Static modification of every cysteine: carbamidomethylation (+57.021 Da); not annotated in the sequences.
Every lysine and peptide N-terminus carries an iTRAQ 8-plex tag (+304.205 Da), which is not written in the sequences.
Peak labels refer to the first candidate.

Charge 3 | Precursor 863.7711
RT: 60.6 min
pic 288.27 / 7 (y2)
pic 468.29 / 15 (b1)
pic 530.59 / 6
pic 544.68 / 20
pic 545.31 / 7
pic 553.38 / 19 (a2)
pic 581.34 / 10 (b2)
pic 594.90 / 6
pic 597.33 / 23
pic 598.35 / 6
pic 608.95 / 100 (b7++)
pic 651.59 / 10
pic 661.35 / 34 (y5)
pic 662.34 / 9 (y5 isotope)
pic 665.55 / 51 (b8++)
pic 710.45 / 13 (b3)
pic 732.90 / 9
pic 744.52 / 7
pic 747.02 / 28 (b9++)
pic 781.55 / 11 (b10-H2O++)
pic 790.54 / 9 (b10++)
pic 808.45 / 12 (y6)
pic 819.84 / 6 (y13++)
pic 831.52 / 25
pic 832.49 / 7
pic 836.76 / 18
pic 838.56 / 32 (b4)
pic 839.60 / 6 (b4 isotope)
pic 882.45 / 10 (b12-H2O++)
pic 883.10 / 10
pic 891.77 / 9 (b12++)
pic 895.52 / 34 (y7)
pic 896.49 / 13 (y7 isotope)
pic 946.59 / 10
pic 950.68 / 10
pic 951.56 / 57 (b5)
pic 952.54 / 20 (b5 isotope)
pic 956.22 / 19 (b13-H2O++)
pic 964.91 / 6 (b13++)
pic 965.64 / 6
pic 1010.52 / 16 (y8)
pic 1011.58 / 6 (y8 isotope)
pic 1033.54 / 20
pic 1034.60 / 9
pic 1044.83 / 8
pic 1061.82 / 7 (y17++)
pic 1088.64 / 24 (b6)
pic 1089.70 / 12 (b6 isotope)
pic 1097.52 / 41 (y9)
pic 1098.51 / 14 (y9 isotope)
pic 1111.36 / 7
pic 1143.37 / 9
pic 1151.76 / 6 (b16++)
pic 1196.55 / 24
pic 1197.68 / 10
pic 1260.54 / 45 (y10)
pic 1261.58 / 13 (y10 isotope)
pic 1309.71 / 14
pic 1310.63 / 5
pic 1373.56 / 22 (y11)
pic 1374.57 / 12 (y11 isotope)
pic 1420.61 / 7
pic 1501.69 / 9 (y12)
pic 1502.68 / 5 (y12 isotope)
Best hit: YLEQLHQLYSDSFPM(ox)ELR
Est. probability: 0.99
Other candidates: none
PTMs: oxidation on M15 | Chemical formula: C110[13C]7H177N28[15N]O35S | Backbone bonds with an ion: 14 of 17 | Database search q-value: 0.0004 | Source protein: Signal transducer and activator of transcription 3 (Stat3, P52631) | Location: 14-31 | Measured neutral mass: 2588.291 Da

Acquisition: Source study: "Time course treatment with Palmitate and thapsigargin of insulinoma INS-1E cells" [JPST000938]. Sample from Rattus rattus. Sample conditions: material: INS-1E insulinoma cells; strain: INS-1E. The peptides result from digestion with trypsin. Spectra were recorded on LTQ Orbitrap Velos using CID fragmentation. Fragments were measured at unit resolution, so match them within 0.5 m/z.